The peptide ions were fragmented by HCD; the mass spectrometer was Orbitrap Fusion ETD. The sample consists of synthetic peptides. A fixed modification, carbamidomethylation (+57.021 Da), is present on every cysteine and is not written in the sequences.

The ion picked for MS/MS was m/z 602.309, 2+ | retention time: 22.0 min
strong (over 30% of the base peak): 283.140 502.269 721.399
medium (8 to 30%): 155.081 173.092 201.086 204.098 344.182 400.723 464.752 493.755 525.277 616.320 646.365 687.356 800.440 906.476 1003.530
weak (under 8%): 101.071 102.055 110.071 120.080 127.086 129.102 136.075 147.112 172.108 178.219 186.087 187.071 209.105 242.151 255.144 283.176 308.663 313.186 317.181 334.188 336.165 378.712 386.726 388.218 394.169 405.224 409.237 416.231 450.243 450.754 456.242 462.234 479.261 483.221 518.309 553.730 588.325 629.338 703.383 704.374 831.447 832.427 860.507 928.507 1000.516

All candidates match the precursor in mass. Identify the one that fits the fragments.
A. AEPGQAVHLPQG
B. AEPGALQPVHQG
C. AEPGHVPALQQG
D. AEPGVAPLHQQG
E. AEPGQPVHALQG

Answer E: AEPGQPVHALQG.

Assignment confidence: 99%
Fragment matches: 101.071: imm(Q), 102.055: imm(E), 110.071: imm(H), 127.086: int. PG-CO, 155.081: int. PG, 173.092: a2, 186.087: y2-H2O, 187.071: y2-NH3, 201.086: b2, 204.098: y2, 209.105: int. HA, 242.151: int. LQ, 283.140: int. PGQ, 313.186: int. ALQ, 317.181: y3, 334.188: int. PVH, 388.218: y4, 405.224: int. PVHA, 450.243: int. HALQ, 479.261: int. PGQPV, 483.221: b5, 493.755: y10-NH3^2, 502.269: y10^2, 518.309: int. PVHAL, 525.277: y5, 616.320: int. PGQPVH, 646.365: int. PVHALQ, 704.374: y7-NH3, 721.399: y7, 832.427: y8-NH3, 906.476: y9, 1000.516: b10, 1003.530: y10